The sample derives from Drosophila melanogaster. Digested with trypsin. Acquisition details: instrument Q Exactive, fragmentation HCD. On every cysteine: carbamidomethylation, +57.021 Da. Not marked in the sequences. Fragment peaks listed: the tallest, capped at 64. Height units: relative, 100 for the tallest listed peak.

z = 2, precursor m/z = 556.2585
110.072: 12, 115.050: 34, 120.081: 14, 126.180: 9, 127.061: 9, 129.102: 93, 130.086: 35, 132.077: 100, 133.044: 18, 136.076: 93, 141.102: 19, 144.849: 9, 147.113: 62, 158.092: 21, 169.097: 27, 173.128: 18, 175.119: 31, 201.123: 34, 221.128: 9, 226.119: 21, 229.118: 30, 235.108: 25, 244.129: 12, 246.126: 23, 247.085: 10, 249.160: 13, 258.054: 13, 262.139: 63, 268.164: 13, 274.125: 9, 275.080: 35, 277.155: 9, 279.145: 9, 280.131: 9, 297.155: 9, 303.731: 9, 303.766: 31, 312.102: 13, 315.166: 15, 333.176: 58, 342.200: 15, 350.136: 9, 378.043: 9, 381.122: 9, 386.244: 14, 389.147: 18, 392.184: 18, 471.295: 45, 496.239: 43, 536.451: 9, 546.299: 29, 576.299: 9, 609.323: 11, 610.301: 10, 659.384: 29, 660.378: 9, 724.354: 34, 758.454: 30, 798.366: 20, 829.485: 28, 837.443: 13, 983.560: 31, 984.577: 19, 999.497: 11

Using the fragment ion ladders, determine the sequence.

The 2+ precursor ion, m/z 556.2585, has neutral mass 1110.502 Da.

y ladder, read from the C-terminal end, beginning with water plus a proton (19.018):
y1 147.113: +128.095 = K
y2 262.139: +115.026 = D
y3 333.176: +71.037 = A
y4 496.239: +163.063 = Y
y5 609.323: +113.084 = L/I
y6 724.354: +115.031 = D
y7 837.443: +113.089 = L/I
From the last y ion up to MH+: 274.07 = possibly C(+57.02) + N

The steps fix [gap 274.07]LDLYADK, where a mass stands for residues that they leave open. L stands for leucine or isoleucine, which have the same mass.

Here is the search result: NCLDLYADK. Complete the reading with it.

The gap of 274.07 is NC[Carbamidomethyl], calculated 274.074.
The whole peptide comes to 1110.502 Da, against 1110.502 measured.

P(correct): 0.99
Assignments:
  129.102 y1-H2O
  130.086 y1-NH3
  133.044 imm C(cam)
  136.076 imm Y
  147.113 y1
  244.129 y2-H2O
  247.085 a2
  258.054 b2-NH3
  262.139 y2
  275.080 b2
  315.166 y3-H2O
  333.176 y3
  342.200 int(LDL)
  350.136 int(YAD)
  389.147 int(CLD)
  392.184 int(DLY)
  496.239 y4
  609.323 y5
  724.354 y6
  837.443 y7